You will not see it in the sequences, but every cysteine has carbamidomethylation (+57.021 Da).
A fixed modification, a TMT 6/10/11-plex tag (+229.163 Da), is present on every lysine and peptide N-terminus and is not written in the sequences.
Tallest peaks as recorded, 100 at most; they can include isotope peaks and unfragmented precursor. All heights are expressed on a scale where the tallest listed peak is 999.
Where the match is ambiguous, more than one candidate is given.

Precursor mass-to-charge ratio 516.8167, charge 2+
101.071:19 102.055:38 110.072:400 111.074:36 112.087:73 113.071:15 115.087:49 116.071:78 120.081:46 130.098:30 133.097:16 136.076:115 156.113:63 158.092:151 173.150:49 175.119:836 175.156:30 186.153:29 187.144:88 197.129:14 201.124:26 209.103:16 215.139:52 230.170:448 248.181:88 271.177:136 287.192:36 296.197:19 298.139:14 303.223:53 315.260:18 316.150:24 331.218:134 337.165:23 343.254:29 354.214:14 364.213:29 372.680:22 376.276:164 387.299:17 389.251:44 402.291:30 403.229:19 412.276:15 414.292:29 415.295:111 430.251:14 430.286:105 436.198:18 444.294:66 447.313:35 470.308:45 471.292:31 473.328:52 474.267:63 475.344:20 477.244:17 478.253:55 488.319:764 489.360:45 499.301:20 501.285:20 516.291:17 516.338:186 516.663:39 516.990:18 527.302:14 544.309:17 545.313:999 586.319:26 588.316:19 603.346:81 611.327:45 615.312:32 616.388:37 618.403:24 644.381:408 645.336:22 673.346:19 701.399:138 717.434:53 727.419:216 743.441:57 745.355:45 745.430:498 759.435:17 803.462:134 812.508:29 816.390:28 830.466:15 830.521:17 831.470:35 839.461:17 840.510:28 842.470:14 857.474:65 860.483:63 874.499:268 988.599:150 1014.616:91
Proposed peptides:
1. TVDVTIR (confidence 99%)
Mods: only the fixed ones | Share of listed intensity explained: 60% | Backbone bonds with an ion: 6 of 6 | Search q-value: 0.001 | Neutral mass: 1031.619 Da
Fragment annotation: 112.09 immonium R-NH3; 158.09 y1-NH3; 175.12 y1; 187.14 int. TI-CO; 197.13 int. TI-H2O; 201.12 int. VT; 215.14 int. TI; 230.17 intact tag; 271.18 y2-NH3; 298.14 int. DVT-H2O; 303.22 a1; 316.15 int. DVT; 331.22 b1; 389.25 y3; 402.29 a2; 412.28 b2-H2O; 430.29 b2; 470.31 y4-H2O; 471.29 y4-NH3; 488.32 y4; 527.30 b3-H2O; 545.31 b3; 586.32 y5-NH3; 603.35 y5; 616.39 a4; 644.38 b4; 717.43 a5; 727.42 b5-H2O; 745.43 b5; 840.51 b6-H2O

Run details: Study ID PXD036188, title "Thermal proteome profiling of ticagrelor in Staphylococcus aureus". The biological source of the sample is Staphylococcus aureus. Sample conditions: tmt mix: ticagrelor doses and temperatures (2D thermal proteome profiling). The peptides come from proteins digested with trypsin. Instrument | Q Exactive.